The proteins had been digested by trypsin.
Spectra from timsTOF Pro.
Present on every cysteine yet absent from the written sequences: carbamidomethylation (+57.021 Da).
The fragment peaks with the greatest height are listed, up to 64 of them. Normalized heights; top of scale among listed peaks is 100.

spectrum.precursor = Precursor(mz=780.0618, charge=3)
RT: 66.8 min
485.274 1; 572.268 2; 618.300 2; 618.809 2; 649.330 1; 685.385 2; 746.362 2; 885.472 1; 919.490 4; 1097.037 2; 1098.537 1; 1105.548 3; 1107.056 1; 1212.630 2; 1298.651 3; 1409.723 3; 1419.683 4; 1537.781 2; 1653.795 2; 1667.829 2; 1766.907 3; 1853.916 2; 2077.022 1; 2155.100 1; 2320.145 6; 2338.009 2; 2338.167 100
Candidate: KGEGISLYAPSHGLQEVYFDK
Reliability: very high
Could also be: none found
Intensity explained: 83%; Bonds covered: 10 of 20; Neutral mass: 2337.164 Da
Annotated peaks:
m/z 485.274: b5
m/z 572.268: y4
m/z 618.300: y10 2+
m/z 649.330: b13 2+
m/z 685.385: b7
m/z 919.490: b9
m/z 1097.037: y20-NH3 2+
m/z 1098.537: y9
m/z 1105.548: y20 2+
m/z 1419.683: y12
m/z 1653.795: y14
m/z 1667.829: b16
m/z 1766.907: b17
m/z 1853.916: y16
m/z 2077.022: b19
m/z 2338.167: prec